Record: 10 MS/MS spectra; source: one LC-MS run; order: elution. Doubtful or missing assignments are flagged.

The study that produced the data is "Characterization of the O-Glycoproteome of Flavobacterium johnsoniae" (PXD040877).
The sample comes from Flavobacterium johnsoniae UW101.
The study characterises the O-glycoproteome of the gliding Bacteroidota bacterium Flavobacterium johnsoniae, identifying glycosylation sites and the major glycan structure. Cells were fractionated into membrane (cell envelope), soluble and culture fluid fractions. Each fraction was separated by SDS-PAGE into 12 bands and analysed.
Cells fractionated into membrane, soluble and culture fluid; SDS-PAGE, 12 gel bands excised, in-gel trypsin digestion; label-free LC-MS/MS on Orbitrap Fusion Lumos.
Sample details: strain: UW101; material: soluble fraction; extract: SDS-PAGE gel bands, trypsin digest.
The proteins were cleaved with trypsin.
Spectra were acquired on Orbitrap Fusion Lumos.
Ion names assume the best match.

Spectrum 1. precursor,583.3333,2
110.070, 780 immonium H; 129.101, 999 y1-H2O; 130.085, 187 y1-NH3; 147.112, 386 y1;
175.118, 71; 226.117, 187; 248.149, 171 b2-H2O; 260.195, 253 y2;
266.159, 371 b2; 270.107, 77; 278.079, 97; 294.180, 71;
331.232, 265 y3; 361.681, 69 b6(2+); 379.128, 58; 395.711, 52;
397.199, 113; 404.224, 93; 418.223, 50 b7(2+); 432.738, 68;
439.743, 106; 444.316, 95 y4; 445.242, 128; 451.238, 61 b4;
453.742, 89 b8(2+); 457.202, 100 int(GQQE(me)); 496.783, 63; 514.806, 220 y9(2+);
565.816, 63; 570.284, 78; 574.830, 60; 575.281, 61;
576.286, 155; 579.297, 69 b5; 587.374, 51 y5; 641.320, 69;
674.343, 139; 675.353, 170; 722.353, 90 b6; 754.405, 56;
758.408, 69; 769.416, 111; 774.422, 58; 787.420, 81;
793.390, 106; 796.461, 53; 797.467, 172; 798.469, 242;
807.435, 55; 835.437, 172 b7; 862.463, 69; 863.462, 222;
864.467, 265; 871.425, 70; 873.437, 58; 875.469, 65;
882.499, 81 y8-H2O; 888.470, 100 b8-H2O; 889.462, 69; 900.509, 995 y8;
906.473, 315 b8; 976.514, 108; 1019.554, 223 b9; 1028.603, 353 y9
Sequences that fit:
#1 HKGQQE(me)IALK [0.90]

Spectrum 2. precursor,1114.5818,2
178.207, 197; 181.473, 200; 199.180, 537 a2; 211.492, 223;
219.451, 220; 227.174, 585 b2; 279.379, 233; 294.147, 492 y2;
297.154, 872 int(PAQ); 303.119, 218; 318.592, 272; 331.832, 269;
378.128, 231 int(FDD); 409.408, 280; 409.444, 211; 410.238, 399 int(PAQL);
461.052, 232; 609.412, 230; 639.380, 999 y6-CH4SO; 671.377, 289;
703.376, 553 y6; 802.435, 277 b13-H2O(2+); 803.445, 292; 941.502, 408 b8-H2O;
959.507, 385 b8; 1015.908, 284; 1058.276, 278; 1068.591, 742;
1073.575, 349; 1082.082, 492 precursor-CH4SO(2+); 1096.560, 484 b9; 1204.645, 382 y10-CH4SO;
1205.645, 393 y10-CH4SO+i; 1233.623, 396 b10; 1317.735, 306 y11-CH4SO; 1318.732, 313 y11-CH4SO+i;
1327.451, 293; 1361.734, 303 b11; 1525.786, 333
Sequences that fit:
#1 ILFDDNKLHHKYPAQLM(ox)K with an M+1 precursor [0.90]

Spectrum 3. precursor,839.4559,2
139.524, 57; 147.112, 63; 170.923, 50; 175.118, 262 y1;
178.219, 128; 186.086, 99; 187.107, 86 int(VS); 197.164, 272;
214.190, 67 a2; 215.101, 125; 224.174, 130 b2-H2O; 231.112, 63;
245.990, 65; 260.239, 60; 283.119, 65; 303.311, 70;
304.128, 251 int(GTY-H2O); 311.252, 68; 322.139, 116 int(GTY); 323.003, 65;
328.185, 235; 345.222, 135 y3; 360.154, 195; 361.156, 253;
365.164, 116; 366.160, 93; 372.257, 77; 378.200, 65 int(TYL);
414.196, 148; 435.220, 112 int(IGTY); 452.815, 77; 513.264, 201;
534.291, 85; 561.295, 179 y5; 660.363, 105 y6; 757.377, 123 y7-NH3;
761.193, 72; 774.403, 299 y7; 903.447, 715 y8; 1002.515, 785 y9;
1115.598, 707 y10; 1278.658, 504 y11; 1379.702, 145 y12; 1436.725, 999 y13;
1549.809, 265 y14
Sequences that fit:
#1 KIGTYLVENVSEVAR [0.99]

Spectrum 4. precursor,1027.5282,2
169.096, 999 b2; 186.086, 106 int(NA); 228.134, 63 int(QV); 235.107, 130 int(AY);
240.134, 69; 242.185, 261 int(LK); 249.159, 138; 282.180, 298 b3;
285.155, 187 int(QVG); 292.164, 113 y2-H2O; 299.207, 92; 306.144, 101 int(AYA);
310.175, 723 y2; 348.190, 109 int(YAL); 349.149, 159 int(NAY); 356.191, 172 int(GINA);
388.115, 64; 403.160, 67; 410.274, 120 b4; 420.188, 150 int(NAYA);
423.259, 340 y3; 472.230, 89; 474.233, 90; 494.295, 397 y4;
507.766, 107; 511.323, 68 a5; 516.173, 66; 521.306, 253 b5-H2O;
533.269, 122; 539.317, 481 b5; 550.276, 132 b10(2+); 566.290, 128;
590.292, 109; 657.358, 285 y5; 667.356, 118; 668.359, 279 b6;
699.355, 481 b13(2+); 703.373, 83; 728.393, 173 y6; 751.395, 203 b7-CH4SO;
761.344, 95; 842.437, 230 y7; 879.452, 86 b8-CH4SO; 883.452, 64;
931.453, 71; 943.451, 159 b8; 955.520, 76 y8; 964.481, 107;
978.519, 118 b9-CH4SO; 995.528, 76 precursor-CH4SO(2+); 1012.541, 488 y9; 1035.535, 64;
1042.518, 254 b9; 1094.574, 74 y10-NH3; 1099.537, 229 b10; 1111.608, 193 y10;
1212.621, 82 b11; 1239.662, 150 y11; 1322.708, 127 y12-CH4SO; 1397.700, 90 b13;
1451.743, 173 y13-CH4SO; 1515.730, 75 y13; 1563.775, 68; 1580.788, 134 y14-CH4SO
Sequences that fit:
#1 (+26)-AALKEEM(ox)QVGINAYALYK [0.85]
#2 none of these [0.15]

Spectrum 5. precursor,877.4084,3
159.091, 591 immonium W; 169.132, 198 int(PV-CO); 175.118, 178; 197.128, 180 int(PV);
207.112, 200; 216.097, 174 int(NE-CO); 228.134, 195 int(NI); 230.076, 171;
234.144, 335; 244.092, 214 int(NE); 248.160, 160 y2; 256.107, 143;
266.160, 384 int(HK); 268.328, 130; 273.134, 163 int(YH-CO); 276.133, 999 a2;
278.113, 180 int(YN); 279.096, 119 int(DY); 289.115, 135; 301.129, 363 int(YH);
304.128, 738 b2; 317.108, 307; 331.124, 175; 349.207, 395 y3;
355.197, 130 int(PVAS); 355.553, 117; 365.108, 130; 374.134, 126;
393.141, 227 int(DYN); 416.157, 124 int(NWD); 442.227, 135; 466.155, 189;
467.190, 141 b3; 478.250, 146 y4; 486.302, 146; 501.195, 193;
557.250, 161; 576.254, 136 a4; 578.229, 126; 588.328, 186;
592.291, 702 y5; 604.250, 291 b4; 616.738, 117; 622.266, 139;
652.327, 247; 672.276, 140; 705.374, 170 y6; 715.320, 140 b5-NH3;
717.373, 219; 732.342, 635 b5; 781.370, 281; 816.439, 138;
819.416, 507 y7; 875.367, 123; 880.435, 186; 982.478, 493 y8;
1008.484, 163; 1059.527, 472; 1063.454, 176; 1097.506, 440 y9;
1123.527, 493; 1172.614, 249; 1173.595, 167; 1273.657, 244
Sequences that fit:
#1 (+26)-NYYHKPVASFNWDYNINETTK [0.85]
#2 none of these [0.15]

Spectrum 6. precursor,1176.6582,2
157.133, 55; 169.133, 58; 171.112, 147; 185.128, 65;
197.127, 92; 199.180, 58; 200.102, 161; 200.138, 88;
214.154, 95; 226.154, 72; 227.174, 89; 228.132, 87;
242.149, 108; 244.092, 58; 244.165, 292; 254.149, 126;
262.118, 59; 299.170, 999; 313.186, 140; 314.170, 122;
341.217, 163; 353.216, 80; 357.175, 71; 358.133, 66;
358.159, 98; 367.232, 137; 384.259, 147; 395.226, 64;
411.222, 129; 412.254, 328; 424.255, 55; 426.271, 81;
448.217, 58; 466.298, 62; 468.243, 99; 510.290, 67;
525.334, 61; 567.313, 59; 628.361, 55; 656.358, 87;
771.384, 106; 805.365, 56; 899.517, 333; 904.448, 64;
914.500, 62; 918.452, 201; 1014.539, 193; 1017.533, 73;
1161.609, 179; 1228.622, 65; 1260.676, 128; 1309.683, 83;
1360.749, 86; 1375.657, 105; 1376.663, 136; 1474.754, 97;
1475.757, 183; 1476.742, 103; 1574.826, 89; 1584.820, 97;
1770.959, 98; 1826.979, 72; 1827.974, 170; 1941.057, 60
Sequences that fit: unknown

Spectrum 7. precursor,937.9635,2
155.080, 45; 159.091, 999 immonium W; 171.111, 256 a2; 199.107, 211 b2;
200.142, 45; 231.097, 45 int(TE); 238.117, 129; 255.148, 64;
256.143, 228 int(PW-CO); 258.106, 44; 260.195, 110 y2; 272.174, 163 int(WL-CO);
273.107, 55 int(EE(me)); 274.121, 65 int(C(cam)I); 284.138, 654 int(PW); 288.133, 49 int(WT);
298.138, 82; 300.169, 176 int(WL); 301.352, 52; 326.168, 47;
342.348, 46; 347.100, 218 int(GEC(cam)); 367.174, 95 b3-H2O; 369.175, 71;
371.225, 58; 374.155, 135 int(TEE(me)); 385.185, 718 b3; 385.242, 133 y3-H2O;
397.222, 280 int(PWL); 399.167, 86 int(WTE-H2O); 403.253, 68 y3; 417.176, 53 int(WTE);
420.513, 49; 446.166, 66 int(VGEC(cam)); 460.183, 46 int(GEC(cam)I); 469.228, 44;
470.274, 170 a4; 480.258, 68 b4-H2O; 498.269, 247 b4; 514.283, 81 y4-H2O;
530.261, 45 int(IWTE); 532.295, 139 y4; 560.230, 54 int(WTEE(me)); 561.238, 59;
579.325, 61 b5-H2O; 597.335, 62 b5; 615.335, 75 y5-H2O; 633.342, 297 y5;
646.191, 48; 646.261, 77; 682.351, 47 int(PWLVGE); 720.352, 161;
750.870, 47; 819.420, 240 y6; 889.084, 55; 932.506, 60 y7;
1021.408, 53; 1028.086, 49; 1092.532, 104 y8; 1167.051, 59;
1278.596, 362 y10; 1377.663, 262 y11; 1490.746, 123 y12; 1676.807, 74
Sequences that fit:
#1 TPWLVGEC(cam)IWTEE(me)LK [0.85]
#2 none of these [0.15]

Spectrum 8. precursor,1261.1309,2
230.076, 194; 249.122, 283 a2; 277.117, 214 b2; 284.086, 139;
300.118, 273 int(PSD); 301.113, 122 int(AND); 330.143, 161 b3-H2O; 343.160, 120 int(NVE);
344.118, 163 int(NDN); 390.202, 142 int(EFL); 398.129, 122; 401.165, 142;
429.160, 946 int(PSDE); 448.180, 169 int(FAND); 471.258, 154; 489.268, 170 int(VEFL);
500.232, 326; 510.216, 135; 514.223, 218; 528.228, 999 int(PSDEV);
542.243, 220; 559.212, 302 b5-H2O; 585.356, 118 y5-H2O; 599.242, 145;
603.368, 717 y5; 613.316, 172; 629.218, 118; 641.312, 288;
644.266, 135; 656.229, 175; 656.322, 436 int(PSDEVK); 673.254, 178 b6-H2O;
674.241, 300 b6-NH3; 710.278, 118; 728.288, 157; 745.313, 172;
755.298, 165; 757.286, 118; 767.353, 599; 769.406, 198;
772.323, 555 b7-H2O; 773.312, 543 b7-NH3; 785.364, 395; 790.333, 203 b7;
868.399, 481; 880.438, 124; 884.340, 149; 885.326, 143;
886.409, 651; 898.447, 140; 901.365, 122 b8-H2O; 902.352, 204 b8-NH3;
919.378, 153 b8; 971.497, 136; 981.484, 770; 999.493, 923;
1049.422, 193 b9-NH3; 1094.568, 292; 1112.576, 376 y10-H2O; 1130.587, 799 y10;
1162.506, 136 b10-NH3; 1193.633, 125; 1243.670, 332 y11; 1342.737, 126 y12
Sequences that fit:
#1 EFANDNVEFLVLPSDEVKETIL [0.90]

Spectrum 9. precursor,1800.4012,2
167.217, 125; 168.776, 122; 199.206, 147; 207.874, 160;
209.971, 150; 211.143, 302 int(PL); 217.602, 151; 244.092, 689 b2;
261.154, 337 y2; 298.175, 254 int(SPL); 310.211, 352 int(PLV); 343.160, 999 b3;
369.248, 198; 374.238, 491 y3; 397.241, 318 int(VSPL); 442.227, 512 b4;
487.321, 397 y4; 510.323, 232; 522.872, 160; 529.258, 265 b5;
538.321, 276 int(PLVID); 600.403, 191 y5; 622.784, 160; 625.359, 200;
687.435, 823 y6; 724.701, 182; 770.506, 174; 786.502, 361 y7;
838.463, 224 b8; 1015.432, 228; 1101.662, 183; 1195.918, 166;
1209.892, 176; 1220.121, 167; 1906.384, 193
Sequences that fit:
#1 NEVVSPLVIDTPNQQEQSENNYSNIVSLILNK with an M+1 precursor [0.35]
#2 NEVVSPLVIDTPNQQEQSENNYSN(deam)IVSLILNK [0.25]
#3 NEVVSPLVIDTPN(deam)QQEQSENNYSNIVSLILNK [0.05]
#4 NEVVSPLVIDTPNQQEQSENN(deam)YSNIVSLILNK [0.05]
#5 none of these [0.30]
Deamidation and a 13C precursor both add about 1 Da.

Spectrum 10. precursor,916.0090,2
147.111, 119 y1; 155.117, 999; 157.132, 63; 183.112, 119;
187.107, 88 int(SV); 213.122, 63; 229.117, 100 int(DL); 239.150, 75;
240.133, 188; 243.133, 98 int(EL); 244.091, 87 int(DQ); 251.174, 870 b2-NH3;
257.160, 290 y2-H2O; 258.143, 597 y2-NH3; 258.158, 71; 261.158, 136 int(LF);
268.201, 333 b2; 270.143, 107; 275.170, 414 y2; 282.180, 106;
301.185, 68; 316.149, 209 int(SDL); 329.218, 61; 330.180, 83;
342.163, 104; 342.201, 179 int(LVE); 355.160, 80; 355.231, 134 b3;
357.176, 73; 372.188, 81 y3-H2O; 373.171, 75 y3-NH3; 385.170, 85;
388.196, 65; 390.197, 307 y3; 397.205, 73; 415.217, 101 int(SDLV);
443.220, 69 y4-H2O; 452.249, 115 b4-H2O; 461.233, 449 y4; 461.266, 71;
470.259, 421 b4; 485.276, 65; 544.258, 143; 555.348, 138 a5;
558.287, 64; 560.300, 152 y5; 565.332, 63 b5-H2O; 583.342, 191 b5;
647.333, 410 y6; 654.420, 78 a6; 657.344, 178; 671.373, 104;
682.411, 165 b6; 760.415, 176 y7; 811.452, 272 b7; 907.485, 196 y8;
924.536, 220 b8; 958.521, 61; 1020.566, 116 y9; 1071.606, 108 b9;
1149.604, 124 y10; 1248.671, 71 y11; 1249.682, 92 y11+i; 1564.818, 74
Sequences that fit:
#1 (+26)-LKSDLVELFLSVADQK [0.90]